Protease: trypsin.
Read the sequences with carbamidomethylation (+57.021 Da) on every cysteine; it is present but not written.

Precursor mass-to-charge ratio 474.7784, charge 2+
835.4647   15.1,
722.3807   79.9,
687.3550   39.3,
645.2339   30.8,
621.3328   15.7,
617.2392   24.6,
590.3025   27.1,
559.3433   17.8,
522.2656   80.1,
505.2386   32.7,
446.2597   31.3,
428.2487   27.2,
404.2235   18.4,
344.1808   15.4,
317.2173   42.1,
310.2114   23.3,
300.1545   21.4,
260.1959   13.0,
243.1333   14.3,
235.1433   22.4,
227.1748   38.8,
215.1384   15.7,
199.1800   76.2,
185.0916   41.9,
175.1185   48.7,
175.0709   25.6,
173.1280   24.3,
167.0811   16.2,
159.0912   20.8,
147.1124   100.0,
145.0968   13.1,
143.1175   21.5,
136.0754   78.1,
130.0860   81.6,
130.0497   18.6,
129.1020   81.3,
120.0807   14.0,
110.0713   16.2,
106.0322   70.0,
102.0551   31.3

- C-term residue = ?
  R (arginine).

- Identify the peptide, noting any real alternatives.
  ILTVPSYR 0.99

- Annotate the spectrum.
  175.1185 -> y1+ +R, 522.2656 -> y4+ +PSY, 621.3328 -> y5+ +V, 722.3807 -> y6+ +T, 835.4647 -> y7+ +L, 227.1748 -> b2+ +IL, 505.2386 -> y4-NH3+, 310.2114 -> b3-H2O+, 199.1800 -> a2+, 136.0754 -> immonium Y

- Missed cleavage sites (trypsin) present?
  Missed sites: 0.

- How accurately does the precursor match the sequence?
  The calculated m/z comes out at 474.7793, for an error of -1.9 ppm.

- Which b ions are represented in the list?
  b2.